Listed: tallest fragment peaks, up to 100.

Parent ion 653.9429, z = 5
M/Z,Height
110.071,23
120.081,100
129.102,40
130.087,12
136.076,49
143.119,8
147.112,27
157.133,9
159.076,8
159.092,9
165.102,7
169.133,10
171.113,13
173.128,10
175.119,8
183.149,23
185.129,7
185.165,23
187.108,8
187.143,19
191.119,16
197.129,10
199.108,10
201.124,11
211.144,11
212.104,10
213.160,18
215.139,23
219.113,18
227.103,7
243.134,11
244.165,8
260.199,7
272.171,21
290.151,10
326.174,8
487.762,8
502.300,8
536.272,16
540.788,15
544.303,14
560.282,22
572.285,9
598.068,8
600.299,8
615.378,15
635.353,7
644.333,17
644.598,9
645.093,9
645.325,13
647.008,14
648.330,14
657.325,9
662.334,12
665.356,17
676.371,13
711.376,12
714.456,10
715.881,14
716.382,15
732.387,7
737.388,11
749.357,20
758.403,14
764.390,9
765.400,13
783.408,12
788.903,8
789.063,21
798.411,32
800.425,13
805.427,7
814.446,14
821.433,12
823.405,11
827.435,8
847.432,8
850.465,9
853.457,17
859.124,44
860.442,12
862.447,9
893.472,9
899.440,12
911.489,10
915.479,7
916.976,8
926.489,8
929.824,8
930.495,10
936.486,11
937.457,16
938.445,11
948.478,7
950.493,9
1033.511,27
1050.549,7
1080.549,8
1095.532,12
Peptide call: FAAATGATPIAGRFTPGTFTNQIQAAFREPR
Reliability: very likely
Chemical formula: C147H225N43O42
Theoretical neutral mass: 3264.6792 Da
Explained intensity: 23%
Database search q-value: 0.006
Observed mass: 3264.678 Da
Peak assignments: y1 +R = 175.119 | y2 +P = 272.171 | y8 2+ = 487.762 | y9 2+ +I = 544.303 | y11 2+ +NQ = 665.356 | y12 2+ +T = 715.881 | y16 2+ = 916.976 | y20 3+ = 765.400 | y23 3+ +PIA = 859.124 | b2 +FA = 219.113 | b3 +A = 290.151 | y6-NH3 = 758.403 | b7-H2O = 572.285 | a2 = 191.119 | immonium F = 120.081 | y12 2+ isotope = 716.382

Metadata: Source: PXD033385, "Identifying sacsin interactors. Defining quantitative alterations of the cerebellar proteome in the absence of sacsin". The study's record names Homo sapiens and Mus musculus. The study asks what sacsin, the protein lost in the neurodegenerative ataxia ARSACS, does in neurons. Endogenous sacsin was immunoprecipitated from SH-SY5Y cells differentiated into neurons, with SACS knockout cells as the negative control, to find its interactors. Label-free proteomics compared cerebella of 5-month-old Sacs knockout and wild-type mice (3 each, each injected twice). Sample conditions: strain: C57BL/6; material: cerebellum; genotype: wild type; extract: whole tissue lysate (8 M urea); method: Orbitrap Exploris 480. Digestion of the proteins employed trypsin. Fragmentation technique: HCD.